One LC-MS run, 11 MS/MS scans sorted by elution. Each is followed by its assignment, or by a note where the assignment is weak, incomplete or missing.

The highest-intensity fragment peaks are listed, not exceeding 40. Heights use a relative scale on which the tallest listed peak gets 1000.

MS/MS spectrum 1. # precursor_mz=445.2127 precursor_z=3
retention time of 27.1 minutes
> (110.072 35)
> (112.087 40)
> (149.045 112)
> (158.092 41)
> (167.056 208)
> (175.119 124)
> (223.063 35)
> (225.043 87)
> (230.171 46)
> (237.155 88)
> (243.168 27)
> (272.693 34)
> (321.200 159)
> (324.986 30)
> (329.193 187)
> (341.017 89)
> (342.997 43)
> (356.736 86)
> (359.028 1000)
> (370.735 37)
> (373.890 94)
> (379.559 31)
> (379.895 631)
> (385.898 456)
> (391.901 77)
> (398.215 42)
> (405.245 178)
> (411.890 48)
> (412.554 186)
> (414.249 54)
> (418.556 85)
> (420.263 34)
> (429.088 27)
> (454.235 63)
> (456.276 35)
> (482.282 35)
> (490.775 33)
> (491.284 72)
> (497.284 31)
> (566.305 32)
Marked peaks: 112.087 -> imm R-NH3, 158.092 -> y1-NH3, 175.119 -> y1, 230.171 -> cleaved tag, 237.155 -> b2++, 321.200 -> b4-H3PO4++, 329.193 -> y3, 370.735 -> b5-H3PO4++, 398.215 -> y4-H3PO4, 412.554 -> parent-H3PO4+++, 454.235 -> b6-H3PO4++, 456.276 -> b2-NH3, 497.284 -> y5-H3PO4
Top hit: (+229.16)-SRVS(+79.97)VS(+79.97)PGR
Reliability: 98%
Monoisotopic mass: 1332.6155 Da
Error: +0.6 ppm
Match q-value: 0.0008
Species: Mus musculus

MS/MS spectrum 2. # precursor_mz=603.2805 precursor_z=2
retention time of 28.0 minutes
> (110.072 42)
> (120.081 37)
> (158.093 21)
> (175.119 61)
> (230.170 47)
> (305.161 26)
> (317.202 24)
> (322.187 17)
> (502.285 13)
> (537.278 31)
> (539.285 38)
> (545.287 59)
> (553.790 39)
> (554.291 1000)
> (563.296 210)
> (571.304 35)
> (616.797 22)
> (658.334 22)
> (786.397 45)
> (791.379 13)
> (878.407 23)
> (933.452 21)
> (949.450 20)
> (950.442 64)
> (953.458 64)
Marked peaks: 120.081 -> imm F, 158.093 -> y1-NH3, 175.119 -> y1, 230.170 -> cleaved tag, 305.161 -> y2-NH3, 317.202 -> b1, 322.187 -> y2, 502.285 -> b3, 537.278 -> y4, 554.291 -> parent-H3PO4++, 571.304 -> b4-H3PO4, 658.334 -> b5-H3PO4, 786.397 -> b6-H3PO4, 791.379 -> y7-H3PO4
Top hit: (+229.16)-SQGS(+79.97)SQFR
Reliability: 98%
Monoisotopic mass: 1204.5441 Da
Error: +2.0 ppm
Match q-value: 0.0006
Species: Mus musculus

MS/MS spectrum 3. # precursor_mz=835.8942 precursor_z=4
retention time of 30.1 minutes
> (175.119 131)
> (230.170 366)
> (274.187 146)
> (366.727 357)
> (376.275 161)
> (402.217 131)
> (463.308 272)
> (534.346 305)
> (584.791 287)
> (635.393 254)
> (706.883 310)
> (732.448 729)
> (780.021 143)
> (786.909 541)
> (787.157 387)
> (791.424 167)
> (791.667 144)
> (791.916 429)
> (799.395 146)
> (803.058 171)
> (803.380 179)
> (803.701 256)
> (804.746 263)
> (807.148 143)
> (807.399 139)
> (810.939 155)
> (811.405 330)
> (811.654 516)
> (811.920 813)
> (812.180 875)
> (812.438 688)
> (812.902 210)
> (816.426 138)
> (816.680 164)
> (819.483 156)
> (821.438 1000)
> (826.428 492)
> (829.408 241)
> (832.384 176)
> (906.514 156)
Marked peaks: 230.170 -> cleaved tag, 366.727 -> y5++, 376.275 -> y1, 463.308 -> y2, 534.346 -> y3, 584.791 -> b8-H3PO4++, 635.393 -> y4, 732.448 -> y5, 811.405 -> parent-H3PO4++++, 811.654 -> parent-H3PO4++++ 13C, 819.483 -> y6, 829.408 -> b5, 906.514 -> y7
Top hit: (+229.16)-C(+57.02)VPQDNRS(+79.97)PHRS(+79.97)PVQSAESSPTASK(+229.16)
Reliability: 65%
Other candidates: (+229.16)-C(+57.02)VPQDNRS(+79.97)PHRSPVQS(+79.97)AESSPTASK(+229.16) - 15%
The fragments leave the site open.

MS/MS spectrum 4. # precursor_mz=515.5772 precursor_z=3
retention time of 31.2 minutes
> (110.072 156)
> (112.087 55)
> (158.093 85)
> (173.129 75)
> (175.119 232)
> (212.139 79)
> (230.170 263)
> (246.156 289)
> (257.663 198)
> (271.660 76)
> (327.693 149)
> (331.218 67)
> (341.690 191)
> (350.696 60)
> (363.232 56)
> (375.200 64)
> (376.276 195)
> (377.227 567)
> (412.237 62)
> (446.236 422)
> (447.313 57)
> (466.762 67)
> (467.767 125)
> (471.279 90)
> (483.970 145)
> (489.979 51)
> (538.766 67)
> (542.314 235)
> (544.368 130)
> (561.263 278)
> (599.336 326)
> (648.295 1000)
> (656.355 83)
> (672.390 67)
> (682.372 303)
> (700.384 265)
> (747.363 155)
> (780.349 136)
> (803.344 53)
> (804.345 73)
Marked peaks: 112.087 -> imm R-NH3, 158.093 -> y1-NH3, 175.119 -> y1, 230.170 -> cleaved tag, 246.156 -> y2, 331.218 -> b1, 375.200 -> y3, 446.236 -> y4, 471.279 -> b3-H3PO4, 542.314 -> b4-H3PO4, 561.263 -> y5, 599.336 -> b5-H3PO4, 648.295 -> y6, 700.384 -> b6-H3PO4, 747.363 -> y7, 780.349 -> b6-H2O
Top hit: (+229.16)-TAS(+79.97)AGTVSDAEAR
Reliability: 98%
Monoisotopic mass: 1543.7082 Da
Error: +1.0 ppm
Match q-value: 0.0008
Species: Mus musculus

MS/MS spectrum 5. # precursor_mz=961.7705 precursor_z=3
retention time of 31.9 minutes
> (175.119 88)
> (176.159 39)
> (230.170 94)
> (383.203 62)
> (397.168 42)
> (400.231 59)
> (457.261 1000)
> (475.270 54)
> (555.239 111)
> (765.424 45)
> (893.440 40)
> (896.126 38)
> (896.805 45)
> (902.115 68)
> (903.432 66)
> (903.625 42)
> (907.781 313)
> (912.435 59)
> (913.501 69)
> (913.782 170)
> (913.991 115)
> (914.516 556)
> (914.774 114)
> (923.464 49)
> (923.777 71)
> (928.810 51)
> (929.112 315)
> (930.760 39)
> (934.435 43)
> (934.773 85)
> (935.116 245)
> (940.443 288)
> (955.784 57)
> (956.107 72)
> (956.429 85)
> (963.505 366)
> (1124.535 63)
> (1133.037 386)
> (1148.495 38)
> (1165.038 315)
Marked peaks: 175.119 -> y1, 230.170 -> cleaved tag, 383.203 -> y3-NH3, 397.168 -> b1, 400.231 -> y3, 457.261 -> b3-H3PO4, 555.239 -> b3, 929.112 -> parent-H3PO4+++, 940.443 -> parent-CH4SO+++, 1133.037 -> y21-CH4SO++, 1148.495 -> y10, 1165.038 -> y21++
Top hit: (+229.16)-S(+79.97)GTPPRPGSVTNM(+15.99)QADEC(+57.02)TATPQR
Reliability: 50%
Other candidates: (+229.16)-SGT(+79.97)PPRPGSVTNM(+15.99)QADEC(+57.02)TATPQR - 35%
The fragments leave the site open.
Species: Mus musculus

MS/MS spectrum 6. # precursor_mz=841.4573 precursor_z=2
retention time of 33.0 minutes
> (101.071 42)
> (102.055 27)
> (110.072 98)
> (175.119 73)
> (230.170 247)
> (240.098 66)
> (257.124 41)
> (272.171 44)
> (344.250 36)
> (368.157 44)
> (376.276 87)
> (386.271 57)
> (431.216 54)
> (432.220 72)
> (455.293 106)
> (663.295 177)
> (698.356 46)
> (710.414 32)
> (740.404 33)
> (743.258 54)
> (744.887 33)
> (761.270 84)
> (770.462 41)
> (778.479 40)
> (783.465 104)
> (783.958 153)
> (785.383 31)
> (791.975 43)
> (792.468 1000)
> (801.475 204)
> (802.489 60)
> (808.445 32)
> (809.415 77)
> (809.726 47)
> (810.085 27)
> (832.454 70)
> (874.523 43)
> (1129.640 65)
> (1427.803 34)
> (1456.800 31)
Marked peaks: 102.055 -> imm E, 230.170 -> cleaved tag, 376.276 -> y1, 386.271 -> b1, 455.293 -> b2-H3PO4, 710.414 -> b5-H3PO4, 792.468 -> parent-H3PO4++, 832.454 -> parent-H2O++, 874.523 -> y7, 1129.640 -> y10
Top hit: (+229.16)-RS(+79.97)PGTGAGLAEK(+229.16)
Reliability: 90%
Monoisotopic mass: 1680.8966 Da
Error: +2.1 ppm
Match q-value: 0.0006
Species: Mus musculus

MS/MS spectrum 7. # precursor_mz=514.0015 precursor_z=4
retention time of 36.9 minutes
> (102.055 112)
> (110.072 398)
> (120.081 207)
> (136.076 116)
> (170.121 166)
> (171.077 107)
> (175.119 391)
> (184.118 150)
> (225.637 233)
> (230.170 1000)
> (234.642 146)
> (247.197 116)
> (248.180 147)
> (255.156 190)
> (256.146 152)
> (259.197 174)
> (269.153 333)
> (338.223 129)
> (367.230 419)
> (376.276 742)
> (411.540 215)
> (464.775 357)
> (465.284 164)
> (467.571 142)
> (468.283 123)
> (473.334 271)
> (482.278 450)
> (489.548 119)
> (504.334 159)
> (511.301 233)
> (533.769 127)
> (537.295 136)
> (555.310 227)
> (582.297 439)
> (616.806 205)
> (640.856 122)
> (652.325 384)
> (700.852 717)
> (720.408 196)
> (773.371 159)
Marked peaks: 102.055 -> imm E, 110.072 -> imm H, 175.119 -> y1, 184.118 -> b1++, 225.637 -> b2-H2O++, 230.170 -> cleaved tag, 234.642 -> b2++, 269.153 -> b3-H2O++, 367.230 -> b1, 533.769 -> y7++, 537.295 -> b3-H2O, 555.310 -> b3, 582.297 -> y8++, 616.806 -> y9-H3PO4++, 652.325 -> y10-H3PO4++, 700.852 -> y11-H3PO4++, 773.371 -> y5
Top hit: (+229.16)-HTSPAS(+79.97)PHRPWWER
Reliability: 99%
Monoisotopic mass: 2051.9682 Da
Error: +4.2 ppm
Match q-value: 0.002
Species: Mus musculus

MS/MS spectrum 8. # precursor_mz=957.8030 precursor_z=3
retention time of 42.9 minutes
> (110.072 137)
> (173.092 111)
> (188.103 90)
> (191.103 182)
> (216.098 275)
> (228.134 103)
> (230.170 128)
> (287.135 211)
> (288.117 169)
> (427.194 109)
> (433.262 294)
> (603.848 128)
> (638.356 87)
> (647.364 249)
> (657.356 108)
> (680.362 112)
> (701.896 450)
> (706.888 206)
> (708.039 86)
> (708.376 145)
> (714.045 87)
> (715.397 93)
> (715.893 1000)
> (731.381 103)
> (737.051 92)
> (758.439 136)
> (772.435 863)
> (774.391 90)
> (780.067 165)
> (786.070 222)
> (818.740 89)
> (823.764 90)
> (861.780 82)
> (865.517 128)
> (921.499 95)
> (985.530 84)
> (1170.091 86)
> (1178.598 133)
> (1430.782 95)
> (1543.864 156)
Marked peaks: 110.072 -> imm H, 173.092 -> y2-H2O, 188.103 -> internal NT-CO, 191.103 -> y2, 216.098 -> internal NT, 228.134 -> internal NL, 230.170 -> cleaved tag, 287.135 -> y3-H2O, 288.117 -> y3-NH3, 427.194 -> internal PSNQ, 433.262 -> b3++, 603.848 -> b6++, 638.356 -> b7-H2O++, 647.364 -> b7++, 706.888 -> b8-H2O++, 715.893 -> b8++, 772.435 -> b9++, 865.517 -> b3, 921.499 -> b12++, 985.530 -> b13++, 1178.598 -> b17-H3PO4++, 1430.782 -> b8, 1543.864 -> b9
Top hit: (+229.16)-YK(+229.16)DNLNSHLPSNQS(+79.97)TSELNTA
Reliability: 40%
Other candidates: (+229.16)-YK(+229.16)DNLNSHLPSNQSTS(+79.97)ELNTA - 30%; (+229.16)-YK(+229.16)DNLNSHLPSNQST(+79.97)SELNTA - 20%
The fragments leave the site open.
Species: Mus musculus

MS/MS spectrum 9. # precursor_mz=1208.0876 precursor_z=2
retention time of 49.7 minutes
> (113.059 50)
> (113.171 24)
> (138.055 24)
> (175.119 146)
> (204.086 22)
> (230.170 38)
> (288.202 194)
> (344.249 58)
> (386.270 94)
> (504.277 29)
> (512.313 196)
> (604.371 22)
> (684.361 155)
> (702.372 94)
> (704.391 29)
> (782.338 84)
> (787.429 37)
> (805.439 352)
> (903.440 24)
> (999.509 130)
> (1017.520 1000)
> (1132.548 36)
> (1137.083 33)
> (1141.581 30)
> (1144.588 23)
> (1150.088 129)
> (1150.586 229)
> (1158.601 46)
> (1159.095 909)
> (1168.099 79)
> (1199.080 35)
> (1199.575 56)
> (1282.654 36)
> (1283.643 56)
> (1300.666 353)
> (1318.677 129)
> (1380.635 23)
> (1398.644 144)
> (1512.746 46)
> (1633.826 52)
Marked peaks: 175.119 -> y1, 230.170 -> cleaved tag, 288.202 -> y2, 386.270 -> b1, 504.277 -> y4, 512.313 -> b3-H3PO4, 684.361 -> b5-H3PO4, 704.391 -> y6, 782.338 -> b5, 787.429 -> y7-H2O, 805.439 -> y7, 903.440 -> y17++, 999.509 -> y9-H2O, 1017.520 -> y9, 1132.548 -> y10, 1159.095 -> parent-H3PO4++, 1199.080 -> parent-H2O++, 1199.575 -> parent-NH3++, 1300.666 -> b11-H3PO4, 1380.635 -> b11-H2O, 1398.644 -> b11, 1512.746 -> b13-H3PO4, 1633.826 -> y15
Top hit: (+229.16)-RGS(+79.97)GDTSSLIDPDTSLSELR
Reliability: 98%
Monoisotopic mass: 2414.1529 Da
Error: +3.2 ppm
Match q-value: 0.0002
Species: Mus musculus

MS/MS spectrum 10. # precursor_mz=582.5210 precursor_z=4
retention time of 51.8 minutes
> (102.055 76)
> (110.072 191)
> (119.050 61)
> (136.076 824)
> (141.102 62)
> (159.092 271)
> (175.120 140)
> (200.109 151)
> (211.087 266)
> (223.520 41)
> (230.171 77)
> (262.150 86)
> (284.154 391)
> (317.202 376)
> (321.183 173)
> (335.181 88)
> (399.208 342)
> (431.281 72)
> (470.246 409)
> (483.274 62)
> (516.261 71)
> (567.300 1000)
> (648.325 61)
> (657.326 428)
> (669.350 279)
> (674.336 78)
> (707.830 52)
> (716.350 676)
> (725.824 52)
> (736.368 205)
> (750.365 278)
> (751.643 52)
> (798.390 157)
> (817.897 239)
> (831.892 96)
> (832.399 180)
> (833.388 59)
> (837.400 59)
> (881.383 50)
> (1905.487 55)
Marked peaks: 102.055 -> imm E, 110.072 -> imm H, 136.076 -> imm Y, 159.092 -> imm W, 175.120 -> y1, 200.109 -> y3++, 230.171 -> cleaved tag, 262.150 -> y2, 284.154 -> y5++, 317.202 -> b1, 399.208 -> y3, 470.246 -> y4, 483.274 -> b3-H3PO4, 567.300 -> y5, 657.326 -> b9-H3PO4++, 669.350 -> b4-H3PO4, 707.830 -> y11-NH3++, 716.350 -> y11++, 750.365 -> b10-H3PO4++, 831.892 -> b11-H3PO4++, 832.399 -> b11-H3PO4++ 13C
Top hit: (+229.16)-SPS(+79.97)WEPFRDWYPAHSR
Reliability: 90%
Other candidates: (+229.16)-S(+79.97)PSWEPFRDWYPAHSR - 10%
The fragments leave the site open.
Monoisotopic mass: 2326.0524 Da
Error: +1.1 ppm
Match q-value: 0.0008
Species: Mus musculus

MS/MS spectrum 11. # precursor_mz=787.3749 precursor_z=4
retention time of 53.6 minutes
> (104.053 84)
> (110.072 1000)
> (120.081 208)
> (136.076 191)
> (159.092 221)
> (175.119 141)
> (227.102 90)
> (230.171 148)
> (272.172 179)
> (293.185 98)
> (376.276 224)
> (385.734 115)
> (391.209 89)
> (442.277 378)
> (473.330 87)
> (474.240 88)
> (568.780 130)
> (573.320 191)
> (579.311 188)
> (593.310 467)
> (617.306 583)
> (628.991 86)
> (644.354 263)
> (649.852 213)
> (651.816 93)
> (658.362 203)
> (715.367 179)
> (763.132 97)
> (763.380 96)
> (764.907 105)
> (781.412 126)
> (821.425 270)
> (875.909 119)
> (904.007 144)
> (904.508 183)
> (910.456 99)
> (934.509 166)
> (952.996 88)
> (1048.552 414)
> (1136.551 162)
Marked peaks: 104.053 -> imm M, 110.072 -> imm H, 136.076 -> imm Y, 175.119 -> y1, 227.102 -> internal PE, 230.171 -> cleaved tag, 391.209 -> y7++, 442.277 -> y4, 474.240 -> b2, 568.780 -> y10++, 573.320 -> y5, 593.310 -> b8++, 617.306 -> y11++, 644.354 -> y6, 649.852 -> b9++, 651.816 -> y12-H3PO4++, 658.362 -> b4, 715.367 -> b10++, 764.907 -> b11++, 781.412 -> y7, 821.425 -> b5, 875.909 -> y16-H3PO4++, 910.456 -> y8, 934.509 -> b6, 1048.552 -> b7, 1136.551 -> y10
Top hit: (+229.16)-EDLAYLNHIMVSMS(+79.97)PPEEHAMPIGR
Reliability: 98%
Monoisotopic mass: 3145.4639 Da
Error: +2.1 ppm
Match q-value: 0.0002
Species: Mus musculus

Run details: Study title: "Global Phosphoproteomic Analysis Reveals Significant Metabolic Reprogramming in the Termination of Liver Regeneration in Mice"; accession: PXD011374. The sample was prepared from Mus musculus. Proteolysis: trypsin. Acquired on Q Exactive Plus with HCD.